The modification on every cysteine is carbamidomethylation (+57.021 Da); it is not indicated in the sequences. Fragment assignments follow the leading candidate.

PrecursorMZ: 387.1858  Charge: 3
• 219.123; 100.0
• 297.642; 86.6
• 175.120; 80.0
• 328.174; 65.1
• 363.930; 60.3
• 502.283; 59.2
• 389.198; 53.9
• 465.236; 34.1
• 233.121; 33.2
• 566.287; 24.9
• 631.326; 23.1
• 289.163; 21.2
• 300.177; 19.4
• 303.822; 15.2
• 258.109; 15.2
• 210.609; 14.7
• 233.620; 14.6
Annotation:
| m/z | ion |
|---|---|
| 175.120 | y1 |
| 233.121 | b4++ |
| 233.620 | b4++ iso1 |
| 297.642 | b5++ |
| 300.177 | a3 |
| 328.174 | b3 |
| 389.198 | y3-CH4SO |
| 465.236 | b4 |
| 502.283 | y4-CH4SO |
| 566.287 | y4 |
| 631.326 | y5-CH4SO |
Interpretation: RGNHEIM(+15.99)MR
Posterior probability: 50%
Next best: RGNHEIMM(+15.99)R [45%]
Protein's organism: Ruegeria pomeroyi
Precursor neutral mass: 1158.536 Da

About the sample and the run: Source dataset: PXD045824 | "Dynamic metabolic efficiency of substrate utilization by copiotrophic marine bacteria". The study's record names Alteromonas macleodii and Ruegeria pomeroyi DSS-3. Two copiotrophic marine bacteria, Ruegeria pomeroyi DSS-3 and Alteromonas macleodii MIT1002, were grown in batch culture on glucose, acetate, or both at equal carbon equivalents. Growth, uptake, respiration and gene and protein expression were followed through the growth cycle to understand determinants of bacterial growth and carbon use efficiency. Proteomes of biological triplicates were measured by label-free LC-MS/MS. Sample conditions: strain: DSS-3; material: cells; medium: acetate. enzyme=trypsin. The mass spectrometer used for acquisition was Orbitrap Fusion.